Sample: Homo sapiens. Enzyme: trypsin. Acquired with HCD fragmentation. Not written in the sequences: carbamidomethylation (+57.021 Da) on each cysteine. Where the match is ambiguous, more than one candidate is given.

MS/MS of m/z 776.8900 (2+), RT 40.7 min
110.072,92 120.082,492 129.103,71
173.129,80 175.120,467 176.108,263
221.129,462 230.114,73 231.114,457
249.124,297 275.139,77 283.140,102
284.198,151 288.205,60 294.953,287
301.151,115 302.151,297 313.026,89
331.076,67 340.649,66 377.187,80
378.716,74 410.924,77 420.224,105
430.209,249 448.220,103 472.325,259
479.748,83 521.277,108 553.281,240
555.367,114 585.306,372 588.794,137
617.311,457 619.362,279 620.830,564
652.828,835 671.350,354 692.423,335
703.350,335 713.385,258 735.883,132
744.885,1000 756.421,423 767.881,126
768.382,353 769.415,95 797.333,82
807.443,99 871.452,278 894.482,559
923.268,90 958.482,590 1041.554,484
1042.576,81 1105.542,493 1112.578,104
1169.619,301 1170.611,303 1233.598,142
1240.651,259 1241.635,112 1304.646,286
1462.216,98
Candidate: FTAGAFSDHM[Oxidation]ALLR (highly likely, 90%)
Mods: oxidation on M10
Elemental formula: C69H105N19O20S
Precursor error: +9.7 ppm
Cleavages seen: 12 of 13
Taxon: Homo sapiens
Neutral mass: 1551.765 Da
Order not fixed by the main ion series: A11-L12
Marked peaks: 175.120 (y1), 288.205 (y2), 472.325 (y4), 619.362 (y5), 756.421 (y6), 871.452 (y7), 958.482 (y8), 479.748 (y8²⁺), 1105.542 (y9), 553.281 (y9²⁺), 588.794 (y10²⁺), 1233.598 (y11), 617.311 (y11²⁺), 1304.646 (y12), 652.828 (y12²⁺), 703.350 (y13²⁺), 249.124 (b2), 377.187 (b4), 448.220 (b5), 555.367 (y5-CH4SO), 692.423 (y6-CH4SO), 894.482 (y8-CH4SO), 1041.554 (y9-CH4SO), 521.277 (y9-CH4SO²⁺), 585.306 (y11-CH4SO²⁺), 1240.651 (y12-CH4SO), 620.830 (y12-CH4SO²⁺), 671.350 (y13-CH4SO²⁺), 231.114 (b2-H2O), 302.151 (b3-H2O), 430.209 (b5-H2O), 221.129 (a2), 420.224 (a5), 744.885 (p-CH4SO²⁺), 767.881 (p-H2O²⁺), 768.382 (p-NH3²⁺), 230.114 (internal TAG), 301.151 (internal TAGA), 110.072 (imm. H), 120.082 (imm. F)